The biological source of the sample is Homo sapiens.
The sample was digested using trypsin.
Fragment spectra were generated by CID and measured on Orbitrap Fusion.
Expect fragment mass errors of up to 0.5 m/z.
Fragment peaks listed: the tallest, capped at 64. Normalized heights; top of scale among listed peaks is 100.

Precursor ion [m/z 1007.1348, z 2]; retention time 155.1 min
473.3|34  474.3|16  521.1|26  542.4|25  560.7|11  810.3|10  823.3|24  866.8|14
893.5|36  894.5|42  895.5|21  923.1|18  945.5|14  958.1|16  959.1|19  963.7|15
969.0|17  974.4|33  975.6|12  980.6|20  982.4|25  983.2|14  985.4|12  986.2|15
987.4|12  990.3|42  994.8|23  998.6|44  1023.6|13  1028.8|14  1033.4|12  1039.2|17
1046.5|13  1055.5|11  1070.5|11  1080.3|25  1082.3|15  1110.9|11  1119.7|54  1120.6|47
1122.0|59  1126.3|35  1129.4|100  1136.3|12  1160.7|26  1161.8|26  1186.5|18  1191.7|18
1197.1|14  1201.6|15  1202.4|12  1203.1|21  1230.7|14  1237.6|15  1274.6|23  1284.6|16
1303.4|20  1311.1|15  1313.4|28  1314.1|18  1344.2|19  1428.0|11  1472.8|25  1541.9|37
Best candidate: [TMT6plex]-LAGAPALAPEPPLIPK[TMT6plex]
Confidence: strong
Alternative assignments: none
Chemical formula: C90[13C]8H163N19[15N]2O23; Calculated monoisotopic mass: 2012.2440 Da; Precursor mass error: +5.5 ppm; Intensity explained: 15%; Organism: Homo sapiens; Order taken from the database: L1-A4, P5-A8, P9-E10, P11-L13, P15-K16
Ion assignments:
y8 1119.7
b8 894.5
y6 893.5
y2 473.3
b4 542.4
b8+i 895.5
b13 1428.0